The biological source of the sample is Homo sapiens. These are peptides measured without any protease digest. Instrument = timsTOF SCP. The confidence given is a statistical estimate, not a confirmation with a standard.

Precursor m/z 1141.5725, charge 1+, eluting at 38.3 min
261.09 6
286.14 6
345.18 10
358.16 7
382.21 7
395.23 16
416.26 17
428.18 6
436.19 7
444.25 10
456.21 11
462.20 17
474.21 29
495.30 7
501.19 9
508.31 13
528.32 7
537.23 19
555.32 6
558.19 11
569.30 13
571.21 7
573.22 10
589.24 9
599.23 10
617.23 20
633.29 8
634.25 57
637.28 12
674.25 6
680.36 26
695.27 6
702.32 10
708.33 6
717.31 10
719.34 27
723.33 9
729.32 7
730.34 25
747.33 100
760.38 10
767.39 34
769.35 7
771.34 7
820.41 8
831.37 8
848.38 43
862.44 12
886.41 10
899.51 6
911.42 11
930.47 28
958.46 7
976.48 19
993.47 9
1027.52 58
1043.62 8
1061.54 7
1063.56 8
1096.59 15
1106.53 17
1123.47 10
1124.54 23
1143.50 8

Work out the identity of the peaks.
internal-GDL	286.14
y3	395.23
b4	462.20
y4	508.31
b6-NH3	617.23
internal-PYSGDL	633.29
b6	634.25
y6	680.36
a7	719.34
b7-H2O	729.32
b7	747.33
y7	767.39
b8	848.38
y8	930.47
b9-H2O	958.46
b9	976.48
y9	1027.52
prec-NH3	1124.54

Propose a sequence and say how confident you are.
NPYSGDLTKF (0.99)

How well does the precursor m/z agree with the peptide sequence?
Error in ppm: +17.6 (calculated m/z 1141.5524).